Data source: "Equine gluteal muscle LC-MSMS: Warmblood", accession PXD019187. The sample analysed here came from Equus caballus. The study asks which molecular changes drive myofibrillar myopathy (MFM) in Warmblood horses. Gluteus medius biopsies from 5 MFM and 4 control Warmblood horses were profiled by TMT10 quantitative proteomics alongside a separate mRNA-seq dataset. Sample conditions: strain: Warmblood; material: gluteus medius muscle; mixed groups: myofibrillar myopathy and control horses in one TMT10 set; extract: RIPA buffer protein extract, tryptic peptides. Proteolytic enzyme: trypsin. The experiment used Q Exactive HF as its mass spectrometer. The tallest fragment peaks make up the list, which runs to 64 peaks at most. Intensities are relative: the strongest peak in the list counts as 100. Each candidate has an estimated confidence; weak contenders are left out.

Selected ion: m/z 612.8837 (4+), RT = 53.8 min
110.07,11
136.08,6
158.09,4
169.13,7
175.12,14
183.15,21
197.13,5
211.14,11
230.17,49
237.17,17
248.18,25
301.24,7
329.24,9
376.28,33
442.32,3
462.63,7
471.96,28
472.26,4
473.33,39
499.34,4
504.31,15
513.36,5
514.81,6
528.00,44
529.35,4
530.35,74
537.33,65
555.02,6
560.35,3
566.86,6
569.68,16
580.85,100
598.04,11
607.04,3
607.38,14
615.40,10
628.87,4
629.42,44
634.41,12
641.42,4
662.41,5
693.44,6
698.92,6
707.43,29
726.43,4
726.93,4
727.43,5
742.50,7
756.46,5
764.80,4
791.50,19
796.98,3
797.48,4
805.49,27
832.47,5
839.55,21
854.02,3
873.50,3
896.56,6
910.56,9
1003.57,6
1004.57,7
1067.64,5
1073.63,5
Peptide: (+229.16)-LRNESNLK(+229.16)PVPIVGPK(+229.16)
Probability: 99%
PTMs: a TMT 6/10/11-plex tag on the N-terminus, a TMT 6/10/11-plex tag on K8 and a TMT 6/10/11-plex tag on K16 | Formula: C103[13C]12H197N26[15N]3O28 | Intensity explained: 58%
Peak annotations: 376.28 (y1), 473.33 (y2), 237.17 (y2^2+), 530.35 (y3), 629.42 (y4), 742.50 (y5), 839.55 (y6), 472.26 (b6^2+), 707.43 (b8^2+), 471.96 (b8^3+), 504.31 (b9^3+), 805.49 (b10^2+), 537.33 (b10^3+), 854.02 (b11^2+), 569.68 (b11^3+), 910.56 (b12^2+), 607.38 (b12^3+), 698.92 (b8-NH3^2+), 796.98 (b10-NH3^2+), 169.13 (internal PV-CO), 183.15 (internal PI-CO), 197.13 (internal PV), 211.14 (internal PI), 230.17 (tag ion), 797.48 (b10-NH3^2+ iso1)